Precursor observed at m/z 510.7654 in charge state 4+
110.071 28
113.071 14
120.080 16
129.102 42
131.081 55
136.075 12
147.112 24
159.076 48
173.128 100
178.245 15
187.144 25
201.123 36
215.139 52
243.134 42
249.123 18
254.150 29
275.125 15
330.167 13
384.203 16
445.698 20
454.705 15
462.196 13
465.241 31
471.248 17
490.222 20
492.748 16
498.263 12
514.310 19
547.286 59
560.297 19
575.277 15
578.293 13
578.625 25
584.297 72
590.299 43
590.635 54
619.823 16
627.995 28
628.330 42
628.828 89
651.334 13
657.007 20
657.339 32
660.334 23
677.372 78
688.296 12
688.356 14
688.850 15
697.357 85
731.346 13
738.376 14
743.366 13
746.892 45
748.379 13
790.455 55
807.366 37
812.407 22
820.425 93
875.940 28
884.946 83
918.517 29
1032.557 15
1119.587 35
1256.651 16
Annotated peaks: 147.112: y1 +K; 131.081: y2^2+ +N; 514.310: y4 +RP; 677.372: y5 +Y; 790.455: y6 +L; 918.517: y8 +GA; 1032.557: y9 +N; 1119.587: y10 +S; 560.297: y10^2+; 1256.651: y11 +H; 628.828: y11^2+; 697.357: y12^2+ +H; 465.241: y12^3+; 746.892: y13^2+ +V; 498.263: y13^3+; 820.425: y14^2+ +F; 547.286: y14^3+; 884.946: y15^2+ +E; 590.299: y15^3+; 627.995: y16^3+ +L; 471.248: y16^4+; 657.007: y17^3+ +S; 159.076: b2 +AS; 129.102: y1-H2O; 619.823: y11-H2O^2+; 688.356: y12-H2O^2+; 688.850: y12-NH3^2+; 738.376: y13-NH3^2+; 875.940: y15-H2O^2+; 254.150: b3-H2O; 173.128: SL-CO internal; 201.123: SL internal; 215.139: LE-CO internal; 243.134: LE internal; 275.125: HH internal; 330.167: SLE internal; 384.203: FVH internal; 110.071: H immonium; 120.080: F immonium; 136.075: Y immonium; 590.635: y15^3+ 13C; 628.330: y16^3+ 13C; 657.339: y17^3+ 13C
Sequence: ASLEFVHHSNGALYRPNK - medium, 65%; else ASIEFVHHSNGALYRPNK - very low, 35%
Mass alone cannot separate the I and L versions.
Precursor neutral mass: 2039.032 Da

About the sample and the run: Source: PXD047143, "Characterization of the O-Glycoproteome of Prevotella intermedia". Sample species: Prevotella intermedia ATCC 25611 = DSM 20706. Protease for the digest: trypsin. Acquisition was done on Orbitrap Fusion Lumos.